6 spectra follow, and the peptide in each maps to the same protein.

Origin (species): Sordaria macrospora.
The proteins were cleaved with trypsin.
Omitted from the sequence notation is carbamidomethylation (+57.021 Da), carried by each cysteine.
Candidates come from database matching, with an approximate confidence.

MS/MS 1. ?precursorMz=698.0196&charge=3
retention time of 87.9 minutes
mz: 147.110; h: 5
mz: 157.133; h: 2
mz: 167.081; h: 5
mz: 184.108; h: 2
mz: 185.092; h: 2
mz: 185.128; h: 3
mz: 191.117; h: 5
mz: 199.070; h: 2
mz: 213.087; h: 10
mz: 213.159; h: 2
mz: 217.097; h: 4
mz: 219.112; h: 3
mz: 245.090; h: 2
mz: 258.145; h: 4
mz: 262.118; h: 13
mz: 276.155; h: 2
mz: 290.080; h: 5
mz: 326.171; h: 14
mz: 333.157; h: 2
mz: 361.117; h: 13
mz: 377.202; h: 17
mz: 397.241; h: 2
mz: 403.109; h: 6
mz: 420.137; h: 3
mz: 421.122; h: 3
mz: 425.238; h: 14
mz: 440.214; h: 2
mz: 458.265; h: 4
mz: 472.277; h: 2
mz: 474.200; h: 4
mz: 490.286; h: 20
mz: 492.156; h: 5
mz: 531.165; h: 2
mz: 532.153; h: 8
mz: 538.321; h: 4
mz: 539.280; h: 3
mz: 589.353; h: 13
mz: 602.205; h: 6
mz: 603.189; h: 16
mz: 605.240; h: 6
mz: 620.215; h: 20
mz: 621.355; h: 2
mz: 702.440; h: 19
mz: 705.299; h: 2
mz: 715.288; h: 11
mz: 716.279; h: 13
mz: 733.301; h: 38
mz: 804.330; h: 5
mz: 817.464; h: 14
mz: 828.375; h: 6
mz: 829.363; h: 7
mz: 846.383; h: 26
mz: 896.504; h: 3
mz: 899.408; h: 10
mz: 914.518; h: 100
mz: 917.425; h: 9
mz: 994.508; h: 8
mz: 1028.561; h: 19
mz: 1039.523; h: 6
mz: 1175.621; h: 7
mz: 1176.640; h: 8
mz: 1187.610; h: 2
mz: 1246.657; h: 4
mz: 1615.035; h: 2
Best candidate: QMCEAILAFNPDLVITEK
Assignment confidence: confident, 99%
Lower-ranked matches: none in contention
Interpreted peaks: 914.518: y8, 733.301: b6, 846.383: b7, 620.215: b5, 490.286: y4, 1028.561: y9, 702.440: y6, 377.202: y3, 603.189: b5-NH3, 817.464: y7, 425.238: int. PDLV, 326.171: int. PDL, 361.117: int. CEA, 262.118: int. FN, 589.353: y5, 716.279: b6-NH3, 715.288: b6-H2O, 899.408: b8-H2O, 213.087: int. PD, 917.425: b8, 532.153: b4-NH3, 829.363: b7-NH3, 1175.621: y10, 403.109: b3-NH3, 828.375: b7-H2O, 602.205: b5-H2O, 492.156: int. MCEA, 147.110: y1, 191.117: int. AF-CO, 290.080: int. CE, 538.321: int. PDLVI, 258.145: y2-H2O, 474.200: int. CEAI, 1246.657: y11, 219.112: int. AF, 185.128: int. AI, 420.137: b3, 896.504: y8-H2O, 421.122: int. MCE, 472.277: y4-H2O, 705.299: a6, 531.165: b4-H2O, 333.157: int. AFN, 213.159: int. LV, 157.133: int. AI-CO, 440.214: int. NPDL, 276.155: y2, 185.092: int. PD-CO

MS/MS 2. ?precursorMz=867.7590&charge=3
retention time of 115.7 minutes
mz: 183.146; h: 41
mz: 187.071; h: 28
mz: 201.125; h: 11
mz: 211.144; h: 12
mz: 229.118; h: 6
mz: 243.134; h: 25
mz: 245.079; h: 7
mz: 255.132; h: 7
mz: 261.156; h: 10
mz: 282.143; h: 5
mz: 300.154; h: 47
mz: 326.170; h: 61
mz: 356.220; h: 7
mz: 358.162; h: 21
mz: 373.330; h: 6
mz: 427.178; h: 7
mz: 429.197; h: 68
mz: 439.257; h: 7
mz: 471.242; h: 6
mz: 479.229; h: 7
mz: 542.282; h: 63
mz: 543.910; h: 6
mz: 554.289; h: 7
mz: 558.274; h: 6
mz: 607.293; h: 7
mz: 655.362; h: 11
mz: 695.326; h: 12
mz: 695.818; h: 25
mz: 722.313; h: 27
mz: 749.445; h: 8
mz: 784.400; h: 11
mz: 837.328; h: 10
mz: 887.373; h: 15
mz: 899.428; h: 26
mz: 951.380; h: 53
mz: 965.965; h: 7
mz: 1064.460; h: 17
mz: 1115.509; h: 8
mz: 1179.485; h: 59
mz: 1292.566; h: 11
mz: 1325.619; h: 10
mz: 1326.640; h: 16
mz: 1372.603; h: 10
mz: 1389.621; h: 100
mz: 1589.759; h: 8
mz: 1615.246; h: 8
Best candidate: DALEIIEDISLPIDINDDQAM[Oxidation]NK
Assignment confidence: confident, 99%
Lower-ranked matches: none in contention
Interpreted peaks: 1389.621: y12, 429.197: b4, 542.282: b5, 326.170: int. PID, 1179.485: y10, 951.380: y8, 300.154: b3, 187.071: b2, 722.313: y6, 899.428: b8, 243.134: int. LE, 358.162: int. IED, 1064.460: y9, 695.326: y12²⁺, 211.144: int. LP, 201.125: int. IS, 655.362: b6, 1292.566: y11, 784.400: b7, 837.328: y7, 1325.619: y12-CH4SO, 1372.603: y12-NH3, 261.156: y2, 1589.759: y14, 479.229: y4, 607.293: y5, 471.242: int. IIED, 229.118: int. DI, 282.143: b3-H2O

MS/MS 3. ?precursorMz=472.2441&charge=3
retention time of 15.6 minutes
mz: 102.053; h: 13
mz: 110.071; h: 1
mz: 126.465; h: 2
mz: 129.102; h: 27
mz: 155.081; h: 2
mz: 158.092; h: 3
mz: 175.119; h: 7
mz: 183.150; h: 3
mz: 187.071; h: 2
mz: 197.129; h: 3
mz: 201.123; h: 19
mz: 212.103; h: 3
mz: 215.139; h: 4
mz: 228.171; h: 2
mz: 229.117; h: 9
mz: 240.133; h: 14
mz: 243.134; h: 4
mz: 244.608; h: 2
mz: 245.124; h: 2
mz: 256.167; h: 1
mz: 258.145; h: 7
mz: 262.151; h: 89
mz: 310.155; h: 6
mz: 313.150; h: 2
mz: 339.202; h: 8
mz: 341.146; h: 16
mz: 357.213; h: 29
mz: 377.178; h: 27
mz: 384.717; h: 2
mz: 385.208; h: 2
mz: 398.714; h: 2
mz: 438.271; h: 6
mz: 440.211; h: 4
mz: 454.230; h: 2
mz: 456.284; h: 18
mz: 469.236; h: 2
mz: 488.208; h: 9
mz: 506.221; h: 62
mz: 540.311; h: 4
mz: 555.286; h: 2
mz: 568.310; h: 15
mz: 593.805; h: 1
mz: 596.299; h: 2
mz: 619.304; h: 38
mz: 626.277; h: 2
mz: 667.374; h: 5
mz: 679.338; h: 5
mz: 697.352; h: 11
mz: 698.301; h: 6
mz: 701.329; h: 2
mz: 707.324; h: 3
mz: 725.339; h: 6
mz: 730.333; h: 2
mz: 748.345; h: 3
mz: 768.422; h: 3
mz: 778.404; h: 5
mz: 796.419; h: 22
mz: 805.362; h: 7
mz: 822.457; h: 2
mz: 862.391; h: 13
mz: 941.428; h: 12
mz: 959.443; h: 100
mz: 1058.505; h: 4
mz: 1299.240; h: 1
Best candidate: VEKVPGGEIEDSR
Assignment confidence: confident, 99%
Lower-ranked matches: none in contention
Interpreted peaks: 959.443: y9, 262.151: y2, 506.221: y4, 619.304: y5, 357.213: b3, 377.178: y3, 796.419: b8, 201.123: a2, 456.284: b4, 341.146: int. PGGE, 240.133: int. EK-H2O, 862.391: y8, 941.428: y9-H2O, 229.117: b2, 488.208: y4-H2O, 339.202: b3-H2O, 175.119: y1, 805.362: y7, 258.145: int. EK, 310.155: y5²⁺, 438.271: b4-H2O, 778.404: b8-H2O, 667.374: b7, 215.139: int. EI-CO, 1058.505: y10, 243.134: int. EI, 768.422: a8, 748.345: y6, 197.129: int. VP, 158.092: y1-NH3, 212.103: int. PGG, 187.071: int. GE, 155.081: int. PG, 454.230: int. PGGEI, 730.333: y6-H2O, 245.124: y2-NH3, 244.608: y4-H2O²⁺, 228.171: int. KV, 398.714: b8²⁺, 593.805: y11²⁺

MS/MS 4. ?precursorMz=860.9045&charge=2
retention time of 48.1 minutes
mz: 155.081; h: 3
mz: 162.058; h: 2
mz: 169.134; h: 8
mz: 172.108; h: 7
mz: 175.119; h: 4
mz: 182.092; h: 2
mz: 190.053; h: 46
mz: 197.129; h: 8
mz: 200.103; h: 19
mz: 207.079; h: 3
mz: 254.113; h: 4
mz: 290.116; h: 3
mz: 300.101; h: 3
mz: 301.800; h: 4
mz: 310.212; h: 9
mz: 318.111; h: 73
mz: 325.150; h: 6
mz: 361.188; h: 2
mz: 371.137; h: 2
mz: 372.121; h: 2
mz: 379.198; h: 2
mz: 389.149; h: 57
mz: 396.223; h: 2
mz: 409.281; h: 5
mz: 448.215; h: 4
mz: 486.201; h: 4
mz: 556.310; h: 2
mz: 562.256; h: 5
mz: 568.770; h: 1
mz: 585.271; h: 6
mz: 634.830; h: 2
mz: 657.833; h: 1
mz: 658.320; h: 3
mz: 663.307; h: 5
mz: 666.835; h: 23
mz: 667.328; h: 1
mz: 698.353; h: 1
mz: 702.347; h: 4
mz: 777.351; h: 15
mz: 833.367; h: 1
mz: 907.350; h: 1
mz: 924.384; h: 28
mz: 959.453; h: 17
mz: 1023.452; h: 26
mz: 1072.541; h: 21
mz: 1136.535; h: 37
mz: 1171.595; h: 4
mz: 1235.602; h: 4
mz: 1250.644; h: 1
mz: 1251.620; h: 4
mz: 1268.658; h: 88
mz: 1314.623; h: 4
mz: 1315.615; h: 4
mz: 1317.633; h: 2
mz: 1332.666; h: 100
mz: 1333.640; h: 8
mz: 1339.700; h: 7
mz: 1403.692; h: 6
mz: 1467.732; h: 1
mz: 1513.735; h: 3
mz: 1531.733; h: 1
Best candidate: [Acetyl]-M[Oxidation]QAPVLVM[Oxidation]NTNSGER
Assignment confidence: confident, 99%
Lower-ranked matches: none in contention
Interpreted peaks: 1332.666: y12, 1268.658: y12-CH4SO, 318.111: b2, 389.149: b3, 190.053: b1, 1136.535: y10, 924.384: y8, 1023.452: y9, 666.835: y12²⁺, 1072.541: y10-CH4SO, 200.103: int. QA, 959.453: y9-CH4SO, 777.351: y7, 310.212: int. PVL, 169.134: int. PV-CO, 197.129: int. PV, 172.108: int. QA-CO, 1339.700: y13-CH4SO, 325.150: b3-CH4SO, 1403.692: y13, 585.271: b5, 663.307: y6, 562.256: y5, 409.281: int. PVLV, 448.215: y4, 175.119: y1, 254.113: b2-CH4SO, 702.347: y13²⁺, 1235.602: y11, 486.201: b4, 300.101: b2-H2O, 1513.735: y14-H2O, 290.116: a2, 658.320: y12-NH3²⁺, 162.058: a1, 371.137: b3-H2O, 396.223: int. QAPV, 634.830: y12-CH4SO²⁺, 372.121: b3-NH3, 361.188: y3, 907.350: y8-NH3, 698.353: b6, 657.833: y12-H2O²⁺, 568.770: y10²⁺

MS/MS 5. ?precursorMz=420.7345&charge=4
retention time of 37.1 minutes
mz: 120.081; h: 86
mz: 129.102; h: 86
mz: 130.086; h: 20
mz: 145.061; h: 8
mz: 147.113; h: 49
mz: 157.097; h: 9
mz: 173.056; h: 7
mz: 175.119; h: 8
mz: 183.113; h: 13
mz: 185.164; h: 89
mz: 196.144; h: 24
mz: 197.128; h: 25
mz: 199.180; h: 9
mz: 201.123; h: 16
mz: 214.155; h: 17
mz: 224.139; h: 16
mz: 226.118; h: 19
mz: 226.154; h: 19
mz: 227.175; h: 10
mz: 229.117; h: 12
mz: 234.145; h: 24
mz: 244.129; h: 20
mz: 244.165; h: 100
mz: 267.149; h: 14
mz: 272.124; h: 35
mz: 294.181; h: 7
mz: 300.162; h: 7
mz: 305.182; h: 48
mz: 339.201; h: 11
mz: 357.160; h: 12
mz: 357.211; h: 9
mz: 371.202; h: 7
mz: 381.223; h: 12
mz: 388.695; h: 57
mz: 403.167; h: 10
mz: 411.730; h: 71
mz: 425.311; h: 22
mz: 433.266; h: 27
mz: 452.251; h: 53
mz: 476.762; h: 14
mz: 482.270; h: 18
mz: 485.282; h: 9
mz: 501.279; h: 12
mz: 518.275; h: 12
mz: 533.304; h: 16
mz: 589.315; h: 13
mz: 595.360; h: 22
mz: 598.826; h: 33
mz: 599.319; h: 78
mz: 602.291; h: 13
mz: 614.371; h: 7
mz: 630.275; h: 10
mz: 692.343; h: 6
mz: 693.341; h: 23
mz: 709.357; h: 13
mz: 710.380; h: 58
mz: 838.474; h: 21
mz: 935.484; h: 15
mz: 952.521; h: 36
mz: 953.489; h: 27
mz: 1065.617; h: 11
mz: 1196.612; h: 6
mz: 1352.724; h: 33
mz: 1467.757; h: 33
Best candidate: VLDGVMLNKDITHPK
Assignment confidence: confident, 99%
Lower-ranked matches: none in contention
Interpreted peaks: 244.165: y2, 185.164: a2, 129.102: y1-H2O, 710.380: y6, 147.113: y1, 952.521: y8, 272.124: int. DGV, 1467.757: y13, 598.826: y10²⁺, 1352.724: y12, 595.360: y5, 838.474: y7, 130.086: y1-NH3, 226.154: y2-H2O, 482.270: y4, 533.304: y9²⁺, 935.484: y8-NH3, 476.762: y8²⁺, 381.223: y3, 357.211: int. KDI

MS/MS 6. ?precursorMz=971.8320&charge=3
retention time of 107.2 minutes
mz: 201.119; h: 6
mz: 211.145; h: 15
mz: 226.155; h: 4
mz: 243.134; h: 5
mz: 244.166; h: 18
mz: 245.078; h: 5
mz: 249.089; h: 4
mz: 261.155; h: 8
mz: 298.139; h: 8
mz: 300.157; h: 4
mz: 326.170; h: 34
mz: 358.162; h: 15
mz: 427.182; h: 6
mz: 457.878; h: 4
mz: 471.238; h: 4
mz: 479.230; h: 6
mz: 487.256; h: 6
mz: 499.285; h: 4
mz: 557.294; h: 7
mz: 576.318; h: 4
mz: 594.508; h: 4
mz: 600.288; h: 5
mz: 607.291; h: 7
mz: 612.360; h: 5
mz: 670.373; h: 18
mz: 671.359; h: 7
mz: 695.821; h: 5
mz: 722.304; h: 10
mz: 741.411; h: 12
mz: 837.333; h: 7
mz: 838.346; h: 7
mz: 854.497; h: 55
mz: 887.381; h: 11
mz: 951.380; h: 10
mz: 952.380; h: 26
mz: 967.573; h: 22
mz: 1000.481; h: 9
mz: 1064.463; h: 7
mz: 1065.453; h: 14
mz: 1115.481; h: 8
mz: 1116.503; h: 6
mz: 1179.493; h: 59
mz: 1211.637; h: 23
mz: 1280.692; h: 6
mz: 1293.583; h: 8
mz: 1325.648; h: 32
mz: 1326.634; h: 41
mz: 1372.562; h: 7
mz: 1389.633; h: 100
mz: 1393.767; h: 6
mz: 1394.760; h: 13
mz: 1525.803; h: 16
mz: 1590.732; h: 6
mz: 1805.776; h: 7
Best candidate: ALKDALEIIEDISLPIDINDDQAM[Oxidation]NK
Assignment confidence: confident, 99%
Lower-ranked matches: none in contention
Interpreted peaks: 1389.633: y12, 1179.493: y10, 854.497: b8, 326.170: int. PID, 1211.637: b11, 967.573: b9, 358.162: int. IED, 211.145: int. LP, 1394.760: b13-NH3, 741.411: b7, 887.381: y8-CH4SO, 722.304: y6, 951.380: y8, 261.155: y2, 607.291: y5, 837.333: y7, 1064.463: y9, 479.230: y4, 1393.767: b13-H2O, 245.078: int. ED, 612.360: b6, 243.134: int. LE, 499.285: b5

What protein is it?
T-complex protein 1 subunit gamma (SMACR_02519, A0A8S8ZL63).

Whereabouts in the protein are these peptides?
MQAPVLVMNTNSGER (1-15), ALKDALEIIEDISLPIDINDDQAMNK (128-153), DALEIIEDISLPIDINDDQAMNK (131-153), VEKVPGGEIEDSR (201-213), VLDGVMLNKDITHPK (214-228), QMCEAILAFNPDLVITEK (277-294).

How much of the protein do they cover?
The protein has 540 residues and they cover 87 of them (16%).